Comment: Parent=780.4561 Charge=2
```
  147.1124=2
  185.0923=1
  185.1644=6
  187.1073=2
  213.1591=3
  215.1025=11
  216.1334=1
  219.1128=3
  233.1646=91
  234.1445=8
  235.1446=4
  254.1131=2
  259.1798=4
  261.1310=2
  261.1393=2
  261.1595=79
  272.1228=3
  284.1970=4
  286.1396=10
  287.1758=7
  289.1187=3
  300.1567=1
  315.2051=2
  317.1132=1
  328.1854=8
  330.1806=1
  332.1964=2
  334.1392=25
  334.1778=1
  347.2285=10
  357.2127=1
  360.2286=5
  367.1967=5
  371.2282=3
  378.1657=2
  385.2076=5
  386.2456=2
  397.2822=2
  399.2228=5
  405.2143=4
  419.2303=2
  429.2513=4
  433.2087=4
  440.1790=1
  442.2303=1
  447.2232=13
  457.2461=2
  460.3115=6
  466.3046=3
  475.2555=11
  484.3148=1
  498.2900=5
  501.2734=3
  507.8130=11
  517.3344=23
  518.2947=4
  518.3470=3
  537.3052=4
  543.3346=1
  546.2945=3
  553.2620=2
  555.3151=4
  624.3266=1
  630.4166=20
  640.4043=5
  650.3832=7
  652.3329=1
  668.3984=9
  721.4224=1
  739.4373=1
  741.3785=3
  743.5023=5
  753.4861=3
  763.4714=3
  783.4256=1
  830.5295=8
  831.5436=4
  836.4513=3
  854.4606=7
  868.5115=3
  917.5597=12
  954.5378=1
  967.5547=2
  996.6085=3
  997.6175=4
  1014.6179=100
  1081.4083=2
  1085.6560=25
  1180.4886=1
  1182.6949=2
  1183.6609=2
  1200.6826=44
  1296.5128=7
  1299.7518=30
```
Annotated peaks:
1014.6179 y10
233.1646 a2
261.1595 b2
1200.6826 y12
1299.7518 y13
1085.6560 y11
517.3344 y5
630.4166 y6
917.5597 y9
507.8130 y10++
215.1025 int. VD
475.2555 b4
347.2285 y3
286.1396 int. VDA
234.1445 y2
830.5295 y8
328.1854 int. LVD
650.3832 y13++
185.1644 int. LV-CO
460.3115 y4
498.2900 int. PSSIL
743.5023 y7
385.2076 int. PSSI
399.2228 int. LVDA
360.2286 b3
555.3151 int. PSSILG
518.2947 a5
997.6175 y10-H2O iso1
284.1970 int. ILG
546.2945 b5
213.1591 int. LV
996.6085 y10-H2O
371.2282 int. SILG
272.1228 int. PSS
254.1131 int. PSS-H2O
397.2822 int. ILGL
1183.6609 y12-NH3
457.2461 b4-H2O
187.1073 int. VD-CO
147.1124 y1
185.0923 int. PS
216.1334 y2-H2O
543.3346 y11++
Proposed peptides:
#1 FLVDAPSSILGLLSK [almost certain, 99%]
Precursor error: +0.4 ppm
Matched intensity: 77%
Bond coverage: 13 of 14
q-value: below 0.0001
Measured neutral mass: 1558.898 Da
Stretches of unproven order: F1-L2

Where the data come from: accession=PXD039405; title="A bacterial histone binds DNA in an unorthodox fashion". Sample details: organism: Bdellovibrio bacteriovorus; material: cells; extract: whole cell extract; method: Q Exactive, HCD, 120 min gradient. The protease here was trypsin. Which fragmentation method? HCD.